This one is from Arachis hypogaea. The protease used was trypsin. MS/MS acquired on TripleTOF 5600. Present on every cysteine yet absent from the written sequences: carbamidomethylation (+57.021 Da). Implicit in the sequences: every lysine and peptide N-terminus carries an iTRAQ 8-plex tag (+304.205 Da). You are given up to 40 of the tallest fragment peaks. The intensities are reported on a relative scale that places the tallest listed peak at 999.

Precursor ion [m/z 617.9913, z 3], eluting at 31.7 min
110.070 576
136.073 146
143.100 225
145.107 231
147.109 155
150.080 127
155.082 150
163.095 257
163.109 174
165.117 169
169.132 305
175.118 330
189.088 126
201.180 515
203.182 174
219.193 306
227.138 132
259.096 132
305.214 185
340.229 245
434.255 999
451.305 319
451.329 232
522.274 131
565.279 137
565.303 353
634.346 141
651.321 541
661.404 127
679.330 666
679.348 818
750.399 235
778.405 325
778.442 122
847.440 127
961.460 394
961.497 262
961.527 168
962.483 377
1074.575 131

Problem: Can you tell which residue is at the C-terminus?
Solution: R, that is, arginine.

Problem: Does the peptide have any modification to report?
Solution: No, there is none to report.

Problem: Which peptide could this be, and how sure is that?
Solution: EMNVIGGPVEEFAR
Chance of being right: 0.99

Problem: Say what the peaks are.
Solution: y1 (175.118) | y4 (522.274) | y5 (651.321) | y7 (847.440) | y9 (961.460) | y10 (1074.575) | b1 (434.255) | b2 (565.303) | b3 (679.330) | b4 (778.405) | tag ion (305.214)

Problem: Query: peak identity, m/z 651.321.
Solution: The ion y5 gives the peak at m/z 651.321; it corresponds to the last 5 residues (EEFAR), charge 1+.

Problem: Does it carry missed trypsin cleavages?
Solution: None were missed.

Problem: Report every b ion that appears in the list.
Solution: b1, b2, b3 and b4.